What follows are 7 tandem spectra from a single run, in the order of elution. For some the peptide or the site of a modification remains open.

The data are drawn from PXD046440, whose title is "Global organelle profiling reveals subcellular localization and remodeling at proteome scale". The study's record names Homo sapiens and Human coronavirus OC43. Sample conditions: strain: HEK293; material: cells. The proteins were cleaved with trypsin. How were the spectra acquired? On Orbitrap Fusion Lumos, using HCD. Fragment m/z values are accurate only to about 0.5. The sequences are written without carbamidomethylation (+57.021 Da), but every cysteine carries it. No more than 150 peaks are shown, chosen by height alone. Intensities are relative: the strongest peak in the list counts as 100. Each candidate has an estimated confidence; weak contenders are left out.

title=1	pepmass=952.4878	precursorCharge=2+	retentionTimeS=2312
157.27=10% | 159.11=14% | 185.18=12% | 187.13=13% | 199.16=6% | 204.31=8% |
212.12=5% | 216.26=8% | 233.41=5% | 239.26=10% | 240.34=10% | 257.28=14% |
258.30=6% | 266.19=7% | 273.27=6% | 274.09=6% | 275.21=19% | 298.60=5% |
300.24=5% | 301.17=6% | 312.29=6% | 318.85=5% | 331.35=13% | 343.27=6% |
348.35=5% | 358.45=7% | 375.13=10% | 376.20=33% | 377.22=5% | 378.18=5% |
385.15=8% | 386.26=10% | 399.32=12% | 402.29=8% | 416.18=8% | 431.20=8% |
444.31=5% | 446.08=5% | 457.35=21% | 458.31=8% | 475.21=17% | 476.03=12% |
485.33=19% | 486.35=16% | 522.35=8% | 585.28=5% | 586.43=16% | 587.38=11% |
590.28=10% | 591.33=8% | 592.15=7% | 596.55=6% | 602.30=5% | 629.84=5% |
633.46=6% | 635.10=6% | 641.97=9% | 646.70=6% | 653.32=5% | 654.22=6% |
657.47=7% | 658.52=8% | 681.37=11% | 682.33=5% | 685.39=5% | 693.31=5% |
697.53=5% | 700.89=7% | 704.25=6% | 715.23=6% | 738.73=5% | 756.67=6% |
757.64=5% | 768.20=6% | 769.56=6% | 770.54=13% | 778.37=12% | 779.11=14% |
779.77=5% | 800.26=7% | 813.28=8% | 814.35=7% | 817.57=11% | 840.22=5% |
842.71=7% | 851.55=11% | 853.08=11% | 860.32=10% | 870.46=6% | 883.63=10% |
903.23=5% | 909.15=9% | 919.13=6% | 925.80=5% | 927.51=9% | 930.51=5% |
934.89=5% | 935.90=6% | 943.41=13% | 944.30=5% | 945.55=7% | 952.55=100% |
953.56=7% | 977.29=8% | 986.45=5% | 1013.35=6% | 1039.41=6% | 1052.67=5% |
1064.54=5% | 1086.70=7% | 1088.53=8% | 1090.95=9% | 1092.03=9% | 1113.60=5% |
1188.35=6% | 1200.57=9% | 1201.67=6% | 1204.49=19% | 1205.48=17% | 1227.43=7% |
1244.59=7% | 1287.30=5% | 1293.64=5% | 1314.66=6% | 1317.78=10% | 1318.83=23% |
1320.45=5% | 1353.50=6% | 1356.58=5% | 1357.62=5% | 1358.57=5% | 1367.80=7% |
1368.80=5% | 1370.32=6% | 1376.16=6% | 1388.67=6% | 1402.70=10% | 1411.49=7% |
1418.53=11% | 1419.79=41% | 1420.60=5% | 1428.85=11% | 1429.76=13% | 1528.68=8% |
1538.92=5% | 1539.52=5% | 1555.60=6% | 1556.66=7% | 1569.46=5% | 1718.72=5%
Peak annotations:
a2: 157.27
b2: 185.18
y2-H2O: 257.28
y2: 275.21
b3: 348.35
y3: 376.20
y3 isotope: 377.22
a4 or y4-H2O: 457.35
y4: 475.21
b4: 485.33
b5: 586.43
y5: 590.28
b6-H2O: 681.37
b6-H2O isotope: 682.33
y13++: 779.11
y7: 817.57
b8: 927.51
parent-H2O++: 943.41
b11: 1314.66
y11: 1318.83
y12-NH3: 1402.70
y12: 1419.79
y12 isotope: 1420.60
b12: 1429.76
Proposed peptide: AIYHTLN[Deamidated]LCNIDVTQK (prob. 95%)
Mods: deamidation on N7
Backbone bonds with an ion: 10 of 15
Stretches of unproven order: A1-I2, L6-L8, N10-I11, Q15-K16

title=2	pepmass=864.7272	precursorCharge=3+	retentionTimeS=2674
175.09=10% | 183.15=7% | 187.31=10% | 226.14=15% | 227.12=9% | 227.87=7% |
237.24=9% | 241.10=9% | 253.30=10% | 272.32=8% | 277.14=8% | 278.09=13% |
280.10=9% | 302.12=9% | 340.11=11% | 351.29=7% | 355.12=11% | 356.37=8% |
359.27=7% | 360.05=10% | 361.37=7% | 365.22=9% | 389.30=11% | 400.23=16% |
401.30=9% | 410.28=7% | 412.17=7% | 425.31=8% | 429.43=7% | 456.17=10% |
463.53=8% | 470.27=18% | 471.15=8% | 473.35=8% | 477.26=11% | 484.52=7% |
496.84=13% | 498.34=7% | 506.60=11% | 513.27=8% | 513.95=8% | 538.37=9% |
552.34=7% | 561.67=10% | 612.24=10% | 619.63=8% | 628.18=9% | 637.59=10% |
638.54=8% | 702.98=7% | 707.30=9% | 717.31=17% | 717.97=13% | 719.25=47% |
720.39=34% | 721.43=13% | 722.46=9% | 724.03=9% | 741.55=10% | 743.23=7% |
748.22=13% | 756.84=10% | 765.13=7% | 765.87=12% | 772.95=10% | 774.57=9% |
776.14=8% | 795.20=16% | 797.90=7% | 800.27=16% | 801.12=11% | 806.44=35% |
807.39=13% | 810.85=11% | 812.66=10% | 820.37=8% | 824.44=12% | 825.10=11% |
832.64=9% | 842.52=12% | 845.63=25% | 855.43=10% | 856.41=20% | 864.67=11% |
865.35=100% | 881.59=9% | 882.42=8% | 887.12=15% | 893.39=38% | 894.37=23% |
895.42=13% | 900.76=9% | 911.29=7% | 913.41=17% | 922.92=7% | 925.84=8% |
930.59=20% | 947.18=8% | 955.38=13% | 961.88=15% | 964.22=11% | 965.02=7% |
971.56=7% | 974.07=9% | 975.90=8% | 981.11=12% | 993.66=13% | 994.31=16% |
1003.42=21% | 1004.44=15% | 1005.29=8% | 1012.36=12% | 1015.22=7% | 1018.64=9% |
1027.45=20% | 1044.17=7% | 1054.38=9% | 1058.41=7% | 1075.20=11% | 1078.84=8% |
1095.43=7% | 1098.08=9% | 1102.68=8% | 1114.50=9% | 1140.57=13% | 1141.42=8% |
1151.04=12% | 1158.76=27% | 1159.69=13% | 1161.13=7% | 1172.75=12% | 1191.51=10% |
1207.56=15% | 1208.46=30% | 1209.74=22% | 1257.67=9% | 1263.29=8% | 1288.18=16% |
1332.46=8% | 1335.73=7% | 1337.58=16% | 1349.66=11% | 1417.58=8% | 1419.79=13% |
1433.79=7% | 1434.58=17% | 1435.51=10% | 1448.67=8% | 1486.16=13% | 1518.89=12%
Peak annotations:
y1: 175.09
b3: 400.23
b4: 513.27
b11++: 628.18
y13++: 717.31
y6: 719.25
b7: 795.20
y7: 806.44
y7 isotope: 807.39
y8: 893.39
y8 isotope: 894.37
b10: 1158.76
b10 isotope: 1159.69
y11: 1207.56
y13: 1433.79
Proposed peptide: DHFLGPQESFPEENASSPFTQAR via the M+1 peak (prob. 60%); or DHFLGPQESFPEEN[Deamidated]ASSPFTQAR (prob. 15%); or other (prob. 25%)

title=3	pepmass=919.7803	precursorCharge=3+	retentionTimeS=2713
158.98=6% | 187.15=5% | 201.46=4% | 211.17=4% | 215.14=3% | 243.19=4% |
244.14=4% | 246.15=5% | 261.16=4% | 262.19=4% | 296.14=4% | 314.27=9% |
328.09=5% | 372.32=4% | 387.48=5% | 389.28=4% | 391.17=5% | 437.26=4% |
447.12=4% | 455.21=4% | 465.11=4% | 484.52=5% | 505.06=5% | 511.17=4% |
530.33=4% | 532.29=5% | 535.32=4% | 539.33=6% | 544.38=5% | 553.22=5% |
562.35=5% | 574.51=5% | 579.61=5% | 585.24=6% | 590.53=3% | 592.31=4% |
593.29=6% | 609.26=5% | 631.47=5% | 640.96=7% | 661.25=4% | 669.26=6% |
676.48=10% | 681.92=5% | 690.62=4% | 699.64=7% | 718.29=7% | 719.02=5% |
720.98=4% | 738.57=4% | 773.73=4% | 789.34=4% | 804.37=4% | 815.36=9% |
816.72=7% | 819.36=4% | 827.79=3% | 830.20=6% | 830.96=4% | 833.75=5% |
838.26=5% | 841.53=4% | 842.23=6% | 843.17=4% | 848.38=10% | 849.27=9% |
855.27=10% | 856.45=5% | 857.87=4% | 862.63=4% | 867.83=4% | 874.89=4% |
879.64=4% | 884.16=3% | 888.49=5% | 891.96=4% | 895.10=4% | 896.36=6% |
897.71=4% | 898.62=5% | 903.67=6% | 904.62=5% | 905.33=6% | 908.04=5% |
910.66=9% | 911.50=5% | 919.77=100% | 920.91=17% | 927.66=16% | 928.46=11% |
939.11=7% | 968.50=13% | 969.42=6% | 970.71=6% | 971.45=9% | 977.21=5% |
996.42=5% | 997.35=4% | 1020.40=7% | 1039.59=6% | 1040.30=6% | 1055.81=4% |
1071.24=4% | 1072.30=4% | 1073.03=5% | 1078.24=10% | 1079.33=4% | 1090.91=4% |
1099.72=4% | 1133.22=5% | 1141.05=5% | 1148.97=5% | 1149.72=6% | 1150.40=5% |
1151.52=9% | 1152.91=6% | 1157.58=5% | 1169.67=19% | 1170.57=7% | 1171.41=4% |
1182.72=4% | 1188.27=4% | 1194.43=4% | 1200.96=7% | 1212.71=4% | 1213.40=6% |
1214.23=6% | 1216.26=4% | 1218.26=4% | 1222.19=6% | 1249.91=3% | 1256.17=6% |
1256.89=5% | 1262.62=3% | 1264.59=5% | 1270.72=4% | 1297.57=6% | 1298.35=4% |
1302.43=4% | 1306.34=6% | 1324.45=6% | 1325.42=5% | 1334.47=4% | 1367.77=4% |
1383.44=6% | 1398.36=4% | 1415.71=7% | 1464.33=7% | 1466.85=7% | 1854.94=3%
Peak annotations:
imm. W: 158.98
a2: 187.15
b2: 215.14
y2: 246.15
b3-H2O: 296.14
b3: 314.27
y5: 532.29
b6-H2O: 661.25
y6: 718.29
y14++: 815.36
b16++: 830.20
y7: 855.27
y7 isotope: 856.45
y16++: 879.64
y8: 968.50
y8 isotope: 969.42
y18++: 971.45
b19++: 1020.40
y19++: 1040.30
y20++: 1090.91
y9: 1099.72
y21++: 1141.05
y10: 1213.40
b23++: 1256.89
b24++: 1306.34
b14: 1415.71
y17: 1854.94
Proposed peptide: VDVYTTHSPAGTSVQ[Deamidated]NMLHWSQAVK (prob. 50%); or VDVYTTHSPAGTSVQN[Deamidated]MLHWSQAVK (prob. 25%); or VDVYTTHSPAGTSVQNMLHWSQAVK via the M+1 peak (prob. 15%)

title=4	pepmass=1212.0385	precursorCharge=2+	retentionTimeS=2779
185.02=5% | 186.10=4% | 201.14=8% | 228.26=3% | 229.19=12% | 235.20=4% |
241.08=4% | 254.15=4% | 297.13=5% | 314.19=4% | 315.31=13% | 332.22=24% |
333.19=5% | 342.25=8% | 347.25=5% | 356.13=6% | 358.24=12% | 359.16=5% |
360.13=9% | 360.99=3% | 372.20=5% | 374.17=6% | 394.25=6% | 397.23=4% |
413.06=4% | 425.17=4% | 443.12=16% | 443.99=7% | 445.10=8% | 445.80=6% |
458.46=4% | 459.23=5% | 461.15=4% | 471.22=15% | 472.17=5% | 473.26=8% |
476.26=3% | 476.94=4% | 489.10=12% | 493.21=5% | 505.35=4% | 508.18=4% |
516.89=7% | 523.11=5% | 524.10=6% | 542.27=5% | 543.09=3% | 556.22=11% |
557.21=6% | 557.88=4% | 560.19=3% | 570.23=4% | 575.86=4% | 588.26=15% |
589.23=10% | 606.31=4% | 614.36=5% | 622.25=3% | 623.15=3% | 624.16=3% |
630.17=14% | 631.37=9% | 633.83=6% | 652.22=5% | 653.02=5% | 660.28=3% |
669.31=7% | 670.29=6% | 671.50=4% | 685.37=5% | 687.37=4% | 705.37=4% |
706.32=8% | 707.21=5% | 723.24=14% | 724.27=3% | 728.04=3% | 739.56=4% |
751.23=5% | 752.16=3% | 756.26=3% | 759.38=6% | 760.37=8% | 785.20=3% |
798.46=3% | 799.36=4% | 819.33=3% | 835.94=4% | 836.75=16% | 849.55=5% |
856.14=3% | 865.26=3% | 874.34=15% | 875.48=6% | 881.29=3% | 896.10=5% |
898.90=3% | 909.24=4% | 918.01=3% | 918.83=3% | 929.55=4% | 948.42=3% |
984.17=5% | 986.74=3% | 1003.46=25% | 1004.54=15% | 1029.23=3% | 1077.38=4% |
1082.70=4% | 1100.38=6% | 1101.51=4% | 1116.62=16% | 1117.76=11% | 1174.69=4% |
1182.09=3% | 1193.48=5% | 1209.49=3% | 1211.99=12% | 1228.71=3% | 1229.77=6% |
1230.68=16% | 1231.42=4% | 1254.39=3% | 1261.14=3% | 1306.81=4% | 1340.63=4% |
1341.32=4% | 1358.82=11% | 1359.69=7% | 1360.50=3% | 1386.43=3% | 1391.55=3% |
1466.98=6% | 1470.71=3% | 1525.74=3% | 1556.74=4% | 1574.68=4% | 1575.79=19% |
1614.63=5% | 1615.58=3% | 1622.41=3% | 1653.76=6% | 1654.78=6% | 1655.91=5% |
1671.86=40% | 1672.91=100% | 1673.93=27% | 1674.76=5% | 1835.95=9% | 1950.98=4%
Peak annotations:
a2 or y2-NH3: 201.14
b2: 229.19
y3-NH3: 315.31
y3: 332.22
b3: 358.24
b4: 473.26
a5: 560.19
b5-H2O: 570.23
b5: 588.26
y6-NH3: 614.36
y6: 631.37
a6: 723.24
y7: 760.37
y8: 875.48
y9: 1004.54
b10: 1193.48
y11: 1230.68
y13-H2O: 1470.71
y14: 1575.79
y15: 1672.91
y15 isotope: 1673.93
y16: 1835.95
y17: 1950.98
Proposed peptide: VEEDDYPSEELLEDEN[Deamidated]AINAK (prob. 45%); or VEEDDYPSEELLEDENAINAK via the M+1 peak (prob. 25%); or VEEDDYPSEELLEDENAIN[Deamidated]AK (prob. 10%); or other (prob. 20%)

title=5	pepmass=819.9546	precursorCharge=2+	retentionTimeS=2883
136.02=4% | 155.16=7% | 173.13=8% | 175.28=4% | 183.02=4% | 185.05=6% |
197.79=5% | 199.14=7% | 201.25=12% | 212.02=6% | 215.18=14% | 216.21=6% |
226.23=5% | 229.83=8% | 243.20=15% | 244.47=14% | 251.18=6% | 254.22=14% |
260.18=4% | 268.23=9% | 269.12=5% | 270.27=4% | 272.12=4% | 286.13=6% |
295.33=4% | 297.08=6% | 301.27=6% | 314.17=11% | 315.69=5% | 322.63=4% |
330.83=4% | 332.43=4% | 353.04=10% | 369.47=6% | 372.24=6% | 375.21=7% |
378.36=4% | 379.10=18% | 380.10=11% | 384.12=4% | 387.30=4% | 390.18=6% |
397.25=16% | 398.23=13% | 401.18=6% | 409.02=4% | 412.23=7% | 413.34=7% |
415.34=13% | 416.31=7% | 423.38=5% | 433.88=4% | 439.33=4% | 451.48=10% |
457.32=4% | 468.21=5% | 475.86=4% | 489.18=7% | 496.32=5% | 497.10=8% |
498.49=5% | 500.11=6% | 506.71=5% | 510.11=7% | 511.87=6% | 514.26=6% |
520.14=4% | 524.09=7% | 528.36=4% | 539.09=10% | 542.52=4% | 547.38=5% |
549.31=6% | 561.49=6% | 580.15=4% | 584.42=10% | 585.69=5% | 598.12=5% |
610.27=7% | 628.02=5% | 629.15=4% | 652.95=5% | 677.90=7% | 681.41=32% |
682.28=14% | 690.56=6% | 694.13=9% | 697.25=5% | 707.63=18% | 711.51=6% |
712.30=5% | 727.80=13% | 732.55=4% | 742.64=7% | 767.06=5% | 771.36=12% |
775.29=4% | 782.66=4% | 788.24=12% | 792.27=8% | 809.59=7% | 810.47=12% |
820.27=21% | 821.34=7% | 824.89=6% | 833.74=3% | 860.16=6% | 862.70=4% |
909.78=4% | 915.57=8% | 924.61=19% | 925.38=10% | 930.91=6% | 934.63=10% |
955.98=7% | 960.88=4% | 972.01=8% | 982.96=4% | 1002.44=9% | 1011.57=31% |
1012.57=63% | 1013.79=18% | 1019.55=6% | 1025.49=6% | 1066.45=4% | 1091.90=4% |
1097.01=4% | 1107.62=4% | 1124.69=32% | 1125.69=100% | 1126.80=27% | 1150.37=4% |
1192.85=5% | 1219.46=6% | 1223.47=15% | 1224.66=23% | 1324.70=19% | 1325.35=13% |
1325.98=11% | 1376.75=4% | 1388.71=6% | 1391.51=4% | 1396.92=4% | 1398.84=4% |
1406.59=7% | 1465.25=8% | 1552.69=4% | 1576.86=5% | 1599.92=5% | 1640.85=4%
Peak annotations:
a2: 215.18
b2: 243.20
a3: 286.13
y3: 301.27
b3: 314.17
a4: 387.30
b4-H2O or y4-NH3: 397.25
b4: 415.34
b5-H2O: 496.32
b5: 514.26
y6: 584.42
y7: 681.41
y7 isotope: 682.28
y8: 809.59
parent-H2O++: 810.47
y9: 924.61
y10: 1011.57
y11-NH3: 1107.62
y11: 1124.69
b12: 1224.66
y13: 1324.70
b14-H2O: 1376.75
Proposed peptide: ELATVLSDQPGLLGPK via the M+1 peak (prob. 70%); or ELATVLSDQ[Deamidated]PGLLGPK (prob. 20%)
A deamidated peptide is hard to tell from a heavier isotope of the unmodified one.

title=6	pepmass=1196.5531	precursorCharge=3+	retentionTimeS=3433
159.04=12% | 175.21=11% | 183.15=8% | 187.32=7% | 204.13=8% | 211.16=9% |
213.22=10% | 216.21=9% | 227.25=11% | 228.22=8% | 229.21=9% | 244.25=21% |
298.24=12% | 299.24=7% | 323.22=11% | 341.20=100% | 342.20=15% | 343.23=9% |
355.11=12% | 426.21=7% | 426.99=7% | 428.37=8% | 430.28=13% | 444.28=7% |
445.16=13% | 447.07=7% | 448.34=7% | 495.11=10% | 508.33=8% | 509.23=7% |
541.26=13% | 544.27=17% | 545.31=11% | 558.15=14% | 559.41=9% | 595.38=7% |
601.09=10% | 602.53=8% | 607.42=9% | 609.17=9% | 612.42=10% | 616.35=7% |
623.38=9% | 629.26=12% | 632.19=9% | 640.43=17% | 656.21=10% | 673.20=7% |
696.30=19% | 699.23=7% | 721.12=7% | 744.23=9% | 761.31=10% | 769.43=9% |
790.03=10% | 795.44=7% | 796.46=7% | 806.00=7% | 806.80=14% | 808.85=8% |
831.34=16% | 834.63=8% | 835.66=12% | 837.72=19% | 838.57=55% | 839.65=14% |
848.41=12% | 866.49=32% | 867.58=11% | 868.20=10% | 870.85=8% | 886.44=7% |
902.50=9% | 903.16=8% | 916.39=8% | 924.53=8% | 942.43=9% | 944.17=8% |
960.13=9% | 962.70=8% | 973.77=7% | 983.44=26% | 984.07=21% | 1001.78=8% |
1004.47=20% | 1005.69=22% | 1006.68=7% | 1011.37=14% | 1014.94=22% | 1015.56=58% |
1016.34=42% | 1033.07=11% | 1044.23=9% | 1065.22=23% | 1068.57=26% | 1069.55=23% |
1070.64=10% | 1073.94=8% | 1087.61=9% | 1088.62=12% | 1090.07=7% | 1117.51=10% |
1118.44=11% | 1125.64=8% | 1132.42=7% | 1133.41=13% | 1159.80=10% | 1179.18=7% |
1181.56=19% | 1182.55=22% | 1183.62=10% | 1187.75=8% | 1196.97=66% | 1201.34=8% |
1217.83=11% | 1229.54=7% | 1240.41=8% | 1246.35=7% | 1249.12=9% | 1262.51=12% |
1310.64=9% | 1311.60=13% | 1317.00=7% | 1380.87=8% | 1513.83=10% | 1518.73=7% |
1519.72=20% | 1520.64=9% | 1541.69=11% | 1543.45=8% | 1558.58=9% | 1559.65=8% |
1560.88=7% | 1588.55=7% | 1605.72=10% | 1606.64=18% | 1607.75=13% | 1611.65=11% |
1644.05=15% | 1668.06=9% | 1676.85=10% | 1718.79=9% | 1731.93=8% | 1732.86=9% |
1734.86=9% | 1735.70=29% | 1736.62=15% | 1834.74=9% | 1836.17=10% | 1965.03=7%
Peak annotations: nothing assigned
Proposed peptide: no peptide assigned

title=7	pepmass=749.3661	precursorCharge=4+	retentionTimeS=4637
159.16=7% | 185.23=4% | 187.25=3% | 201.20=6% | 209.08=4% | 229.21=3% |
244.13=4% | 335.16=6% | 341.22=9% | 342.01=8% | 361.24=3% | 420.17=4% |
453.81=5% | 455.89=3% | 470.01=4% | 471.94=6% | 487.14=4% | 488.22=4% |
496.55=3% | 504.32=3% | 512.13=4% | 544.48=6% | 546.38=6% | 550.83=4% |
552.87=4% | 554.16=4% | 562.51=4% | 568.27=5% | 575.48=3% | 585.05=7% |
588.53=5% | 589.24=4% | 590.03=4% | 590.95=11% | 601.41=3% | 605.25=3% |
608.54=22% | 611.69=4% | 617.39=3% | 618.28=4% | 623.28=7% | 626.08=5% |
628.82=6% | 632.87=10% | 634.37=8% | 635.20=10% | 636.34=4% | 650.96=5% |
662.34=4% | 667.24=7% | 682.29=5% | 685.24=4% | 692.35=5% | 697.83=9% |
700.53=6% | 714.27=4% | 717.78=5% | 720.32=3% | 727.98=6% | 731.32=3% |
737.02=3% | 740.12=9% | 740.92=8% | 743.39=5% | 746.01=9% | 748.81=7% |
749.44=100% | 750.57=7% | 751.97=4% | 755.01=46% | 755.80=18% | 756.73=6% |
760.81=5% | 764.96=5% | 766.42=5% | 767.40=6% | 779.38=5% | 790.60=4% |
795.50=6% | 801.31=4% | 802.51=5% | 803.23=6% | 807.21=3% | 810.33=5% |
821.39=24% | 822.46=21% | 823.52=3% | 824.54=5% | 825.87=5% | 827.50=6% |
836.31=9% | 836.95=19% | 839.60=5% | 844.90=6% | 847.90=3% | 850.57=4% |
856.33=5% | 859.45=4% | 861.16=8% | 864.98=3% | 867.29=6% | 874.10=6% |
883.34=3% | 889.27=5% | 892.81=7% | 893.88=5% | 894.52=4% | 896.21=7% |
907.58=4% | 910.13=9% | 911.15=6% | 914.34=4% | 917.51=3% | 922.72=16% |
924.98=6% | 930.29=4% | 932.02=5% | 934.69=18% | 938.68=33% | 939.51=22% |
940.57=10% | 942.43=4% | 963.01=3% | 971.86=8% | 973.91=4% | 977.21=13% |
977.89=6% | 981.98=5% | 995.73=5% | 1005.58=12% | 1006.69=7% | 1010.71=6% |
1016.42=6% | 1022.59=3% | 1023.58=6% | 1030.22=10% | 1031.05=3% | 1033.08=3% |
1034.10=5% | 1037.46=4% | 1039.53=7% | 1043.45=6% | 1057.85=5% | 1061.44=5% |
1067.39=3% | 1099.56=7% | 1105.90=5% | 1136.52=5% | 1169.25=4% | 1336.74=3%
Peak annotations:
imm. W: 159.16
y3: 335.16
y6-H2O: 617.39
y6-NH3: 618.28
b10++: 632.87
y6: 635.20
y6 isotope: 636.34
b5: 682.29
y13++: 743.39
b12++: 755.01
b6: 795.50
y7: 821.39
b14++: 910.13
y8-NH3: 917.51
y8: 934.69
b15++: 938.68
y9: 1005.58
y9 isotope: 1006.69
b8: 1022.59
Proposed peptide: RVCEHLNLLEEDYFGLAIWDNATSK via the M+1 peak (prob. 60%); or RVCEHLN[Deamidated]LLEEDYFGLAIWDNATSK (prob. 35%)
A deamidated peptide is hard to tell from a heavier isotope of the unmodified one.